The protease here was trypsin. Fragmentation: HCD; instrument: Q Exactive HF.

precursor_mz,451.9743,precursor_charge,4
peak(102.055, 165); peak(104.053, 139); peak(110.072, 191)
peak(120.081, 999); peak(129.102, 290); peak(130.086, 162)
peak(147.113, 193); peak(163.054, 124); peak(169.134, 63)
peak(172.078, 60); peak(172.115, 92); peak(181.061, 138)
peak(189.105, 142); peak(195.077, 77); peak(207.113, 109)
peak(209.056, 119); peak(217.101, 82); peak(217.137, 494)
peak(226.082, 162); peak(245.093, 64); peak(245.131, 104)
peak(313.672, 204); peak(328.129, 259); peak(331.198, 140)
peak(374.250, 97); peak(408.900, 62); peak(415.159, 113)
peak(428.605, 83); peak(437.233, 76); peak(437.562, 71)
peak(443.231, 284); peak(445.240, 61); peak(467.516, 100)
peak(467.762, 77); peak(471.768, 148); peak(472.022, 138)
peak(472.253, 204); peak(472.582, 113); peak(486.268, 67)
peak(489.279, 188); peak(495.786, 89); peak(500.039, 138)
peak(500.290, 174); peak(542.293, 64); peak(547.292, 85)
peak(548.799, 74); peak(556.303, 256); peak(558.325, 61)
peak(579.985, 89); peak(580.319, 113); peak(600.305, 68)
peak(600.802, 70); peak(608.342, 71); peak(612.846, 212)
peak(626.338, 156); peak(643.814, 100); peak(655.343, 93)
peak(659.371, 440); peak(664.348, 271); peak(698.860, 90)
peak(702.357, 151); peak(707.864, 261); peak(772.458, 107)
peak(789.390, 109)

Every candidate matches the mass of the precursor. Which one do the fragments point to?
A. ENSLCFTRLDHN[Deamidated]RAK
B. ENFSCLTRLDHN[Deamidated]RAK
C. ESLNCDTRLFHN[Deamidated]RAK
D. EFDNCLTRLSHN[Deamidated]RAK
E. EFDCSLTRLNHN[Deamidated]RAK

B. The b and y ion matches total 6 for A, 11 for B, 5 for C, 5 for D and 5 for E.

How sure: 98%
Marked peaks: 147.113 y1 +K, 374.250 y3 +RA, 489.279 y4 +N[Deamidated], 626.338 y5 +H, 313.672 y5²⁺, 556.303 y9²⁺, 612.846 y10²⁺ +L, 408.900 y10³⁺, 664.348 y11²⁺ +C, 443.231 y11³⁺, 707.864 y12²⁺ +S, 129.102 y1-H2O, 130.086 y1-NH3, 547.292 y9-H2O²⁺, 655.343 y11-H2O²⁺, 698.860 y12-H2O²⁺, 226.082 b2-H2O, 102.055 a1, 189.105 CL-CO internal, 217.101 CL internal, 486.268 TRLD internal, 110.072 Imm-H, 120.081 Imm-F